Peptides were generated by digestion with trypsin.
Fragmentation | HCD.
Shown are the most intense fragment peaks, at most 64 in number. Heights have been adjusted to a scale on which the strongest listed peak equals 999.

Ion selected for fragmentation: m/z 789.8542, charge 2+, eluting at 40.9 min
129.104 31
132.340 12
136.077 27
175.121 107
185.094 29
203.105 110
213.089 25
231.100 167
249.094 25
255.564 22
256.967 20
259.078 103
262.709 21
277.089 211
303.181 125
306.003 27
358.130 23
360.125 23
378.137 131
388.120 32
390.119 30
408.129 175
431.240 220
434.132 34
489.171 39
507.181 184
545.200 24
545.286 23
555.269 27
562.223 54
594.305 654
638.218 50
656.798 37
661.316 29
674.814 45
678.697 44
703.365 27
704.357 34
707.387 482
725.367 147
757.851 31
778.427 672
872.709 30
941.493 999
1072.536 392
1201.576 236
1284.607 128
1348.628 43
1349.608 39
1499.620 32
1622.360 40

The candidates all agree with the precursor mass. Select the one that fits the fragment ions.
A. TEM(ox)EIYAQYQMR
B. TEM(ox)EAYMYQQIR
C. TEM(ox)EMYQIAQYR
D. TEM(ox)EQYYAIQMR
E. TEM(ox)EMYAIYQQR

The answer is E. b and y ions that find a matching peak: 8 for A, 9 for B, 11 for C, 8 for D and 15 for E.

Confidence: 99%
Fragment ions:
- 175.12: y1
- 303.18: y2
- 431.24: y3
- 594.31: y4
- 707.39: y5
- 778.43: y6
- 941.49: y7
- 1072.54: y8
- 1201.58: y9
- 1348.63: y10
- 674.81: y10 2+
- 231.10: b2
- 378.14: b3
- 507.18: b4
- 638.22: b5
- 213.09: b2-H2O
- 360.13: b3-H2O
- 489.17: b4-H2O
- 203.11: a2
- 249.09: internal EM(ox)-CO
- 259.08: internal EM(ox)-H2O
- 277.09: internal EM(ox)
- 390.12: internal M(ox)EM-H2O
- 408.13: internal M(ox)EM
- 136.08: immonium Y